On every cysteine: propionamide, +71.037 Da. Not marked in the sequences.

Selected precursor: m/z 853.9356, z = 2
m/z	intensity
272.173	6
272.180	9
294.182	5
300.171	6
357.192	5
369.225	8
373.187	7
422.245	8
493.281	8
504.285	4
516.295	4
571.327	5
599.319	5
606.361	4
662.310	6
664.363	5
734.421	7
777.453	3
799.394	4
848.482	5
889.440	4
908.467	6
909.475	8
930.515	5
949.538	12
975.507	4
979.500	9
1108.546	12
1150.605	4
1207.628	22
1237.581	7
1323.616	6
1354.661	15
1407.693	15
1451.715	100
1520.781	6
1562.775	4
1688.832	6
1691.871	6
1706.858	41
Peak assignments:
mz,ion
294.182,y2 +FK
422.245,y3 +Q
493.281,y4 +A
606.361,y5 +L
734.421,y6 +Q
908.467,y7 +C
979.500,y8 +A
1108.546,y9 +E
1237.581,y10 +E
1407.693,y12 +GL
1520.781,y13 +L
300.171,b2 +WL
357.192,b3 +G
599.319,b5 +LE
799.394,b7 +EA
272.173,a2
571.327,a5
1706.858,precursor
Proposed peptide: WLGLEEACQLAQFK 99%
PTMs: only the fixed ones
Chemical formula: C78H119N19O22S
Calculated mass: 1705.8498 Da
Backbone bonds with an ion: 12 of 13
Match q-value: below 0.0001
Organism: Homo sapiens
Precursor neutral mass: 1705.857 Da
Stretches of unproven order: F13-K14

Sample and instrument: The material is from Homo sapiens. Experimental condition: material: cerebral cortex; clinical group: chronic traumatic encephalopathy; extract: sarkosyl-insoluble fraction. Digestion enzyme: trypsin. Instrument for these spectra: timsTOF Pro.